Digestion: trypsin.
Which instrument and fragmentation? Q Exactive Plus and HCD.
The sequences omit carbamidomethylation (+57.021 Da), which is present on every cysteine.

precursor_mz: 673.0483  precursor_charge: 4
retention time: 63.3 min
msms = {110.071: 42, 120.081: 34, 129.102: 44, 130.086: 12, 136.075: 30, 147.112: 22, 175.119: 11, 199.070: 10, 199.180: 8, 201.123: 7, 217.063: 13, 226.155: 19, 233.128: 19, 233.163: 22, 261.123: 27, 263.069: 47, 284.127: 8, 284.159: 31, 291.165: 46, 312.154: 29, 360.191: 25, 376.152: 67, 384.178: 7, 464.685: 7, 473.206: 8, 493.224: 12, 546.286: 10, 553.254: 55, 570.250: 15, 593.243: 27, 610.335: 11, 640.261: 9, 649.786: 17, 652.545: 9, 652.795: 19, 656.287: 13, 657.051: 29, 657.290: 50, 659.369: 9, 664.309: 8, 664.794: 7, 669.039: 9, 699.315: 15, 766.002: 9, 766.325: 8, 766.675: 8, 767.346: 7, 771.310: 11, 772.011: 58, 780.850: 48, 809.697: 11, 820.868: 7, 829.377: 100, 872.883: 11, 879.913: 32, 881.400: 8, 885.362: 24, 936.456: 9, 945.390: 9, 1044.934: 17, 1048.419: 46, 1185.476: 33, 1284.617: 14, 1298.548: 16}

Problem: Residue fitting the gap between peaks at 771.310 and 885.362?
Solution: The residue mass of asparagine (N) is 114.043, which matches the gap of 114.052.

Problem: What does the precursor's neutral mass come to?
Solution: It is 2688.164 Da, since (m/z − 1.00728) × 4 gives that value.

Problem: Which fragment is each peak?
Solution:
* 110.071 = imm(H)
* 129.102 = y1-H2O
* 130.086 = y1-NH3
* 136.075 = imm(Y)
* 147.112 = y1
* 199.070 = b2-CH4SO
* 226.155 = int PK
* 233.128 = int PY-CO
* 261.123 = int PY
* 263.069 = b2
* 291.165 = y3
* 312.154 = b3-CH4SO
* 360.191 = int PYV
* 376.152 = b3
* 464.685 = b8-NH3²⁺
* 473.206 = b4
* 493.224 = y5
* 553.254 = y14³⁺
* 570.250 = int PKDDN
* 593.243 = y10²⁺
* 610.335 = int PYVLH
* 649.786 = y11²⁺
* 656.287 = y6
* 657.051 = parent-CH4SO⁴⁺
* 699.315 = y12²⁺
* 771.310 = y7
* 772.011 = y20³⁺
* 780.850 = y13²⁺
* 809.697 = y21³⁺
* 820.868 = y14-NH3²⁺
* 829.377 = y14²⁺
* 872.883 = y15²⁺
* 881.400 = b8-CH4SO
* 885.362 = y8
* 945.390 = b8
* 1044.934 = y18²⁺
* 1048.419 = y9
* 1185.476 = y10
* 1298.548 = y11

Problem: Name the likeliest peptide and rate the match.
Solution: M(+15.99)DIPKDDNSPYVLHYNDYSDGSK
Probability: 99%